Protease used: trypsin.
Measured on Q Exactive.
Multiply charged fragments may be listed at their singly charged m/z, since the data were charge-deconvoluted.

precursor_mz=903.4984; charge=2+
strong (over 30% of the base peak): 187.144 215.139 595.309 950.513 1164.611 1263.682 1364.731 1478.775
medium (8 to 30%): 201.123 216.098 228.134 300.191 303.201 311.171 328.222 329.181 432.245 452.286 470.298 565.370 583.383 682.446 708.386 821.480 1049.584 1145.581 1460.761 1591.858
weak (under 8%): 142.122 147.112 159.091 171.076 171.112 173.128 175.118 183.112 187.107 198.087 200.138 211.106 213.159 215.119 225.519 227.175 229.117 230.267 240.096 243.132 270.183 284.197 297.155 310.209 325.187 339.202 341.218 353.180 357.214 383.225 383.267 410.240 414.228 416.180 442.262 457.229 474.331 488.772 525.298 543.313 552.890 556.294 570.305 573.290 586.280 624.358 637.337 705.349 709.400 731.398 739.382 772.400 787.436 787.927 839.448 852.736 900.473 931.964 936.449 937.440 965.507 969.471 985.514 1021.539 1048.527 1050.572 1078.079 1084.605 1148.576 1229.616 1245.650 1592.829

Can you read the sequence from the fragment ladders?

Neutral precursor mass: 1804.982 Da, from m/z 903.4984 at charge 2+.

We read the y series from the C-terminus, starting from water plus a proton (19.018):
y1 147.112: +128.094 = K
y? 303.201: +156.089 = a gap consistent with R, or G + V
y? 432.245: +129.044 = E
y? 595.309: +163.064 = Y
y? 708.386: +113.077 = L/I
y? 821.480: +113.094 = L/I
y? 950.513: +129.033 = E
y? 1049.584: +99.071 = V
y? 1164.611: +115.027 = D
y? 1263.682: +99.071 = V
y? 1364.731: +101.049 = T
y? 1478.775: +114.044 = N
y? 1591.858: +113.083 = L/I
Interval from the last y ion to the full peptide (MH+): 214.13 = a gap consistent with L/I + T

The b series goes from the N-terminus, and its starting value is a proton (1.007):
b2 215.139: +214.132 = a gap consistent with L/I + T
b3 328.222: +113.083 = L/I
b4 442.262: +114.040 = N
b5 543.313: +101.051 = T
b? 985.514: +442.201 = an unread stretch

Sequence with mass gaps: [gap 214.132]LNTVDVELLYE[gap 156.089]K. I and L are not distinguished.

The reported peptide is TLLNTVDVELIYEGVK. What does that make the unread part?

TL weighs 214.132, for the gap of 214.132.
GV weighs 156.090, for the gap of 156.089.
The whole peptide comes to 1804.982 Da, against 1804.982 measured.

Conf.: confident, 99%
Annotated peaks: {"y1": 147.112, "int(TV-CO)": 173.128, "int(TV-H2O)": 183.112, "a2": 187.144, "int(NT-H2O)": 198.087, "int(LN-CO)": 200.138, "int(TV)": 201.123, "int(VE-H2O)": 211.106, "b2": 215.139, "int(NT)": 216.098, "int(LL)": 227.175, "int(LN)": 228.134, "int(VE)": 229.117, "int(EL)": 243.132, "y3": 303.201, "b3-H2O": 310.209, "int(LNT-H2O)": 311.171, "b3": 328.222, "int(LNT)": 329.181, "int(LLN)": 341.218, "y4-H2O": 414.228, "y4": 432.245, "b4": 442.262, "int(DVEL)": 457.229, "y9++": 525.298, "b5": 543.313, "y5": 595.309, "y6": 708.386, "y14-H2O++": 787.436, "y14-NH3++": 787.927, "y7": 821.480, "b8-NH3": 839.448, "y8": 950.513, "b9": 985.514, "y9": 1049.584, "y10": 1164.611, "y11-H2O": 1245.650, "y11": 1263.682, "y12": 1364.731, "y13-H2O": 1460.761, "y13": 1478.775, "y14": 1591.858}